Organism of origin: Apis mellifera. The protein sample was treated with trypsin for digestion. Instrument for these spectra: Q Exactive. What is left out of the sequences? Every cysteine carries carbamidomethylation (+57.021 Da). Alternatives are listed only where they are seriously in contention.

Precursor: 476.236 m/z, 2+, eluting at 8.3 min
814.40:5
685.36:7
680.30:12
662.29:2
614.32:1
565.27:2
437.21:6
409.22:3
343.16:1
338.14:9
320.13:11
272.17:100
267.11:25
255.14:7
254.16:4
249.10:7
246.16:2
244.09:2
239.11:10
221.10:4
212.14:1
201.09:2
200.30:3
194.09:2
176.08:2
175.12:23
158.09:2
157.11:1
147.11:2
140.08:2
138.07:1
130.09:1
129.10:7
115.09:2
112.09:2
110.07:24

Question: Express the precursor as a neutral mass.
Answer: Computed: 950.457 Da. Method: (m/z − 1.00728) × 2.

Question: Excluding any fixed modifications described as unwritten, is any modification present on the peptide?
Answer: Nope.

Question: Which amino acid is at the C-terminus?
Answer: Arginine (R)

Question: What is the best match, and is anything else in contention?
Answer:
* HEAVQDPR | confident

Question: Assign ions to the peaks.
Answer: immonium H = 110.07; immonium R-NH3 = 112.09; y_1-H2O = 157.11; y_1-NH3 = 158.09; y_1 = 175.12; internal EA = 201.09; a_2 = 239.11; internal QD = 244.09; b_2-H2O = 249.10; y_2-H2O = 254.16; y_2-NH3 = 255.14; b_2 = 267.11; y_2 = 272.17; b_3-H2O = 320.13; b_3 = 338.14; internal VQD = 343.16; a_4 = 409.22; b_4 = 437.21; b_5 = 565.27; y_5 = 614.32; b_6-H2O = 662.29; b_6 = 680.30; y_6 = 685.36; y_7 = 814.40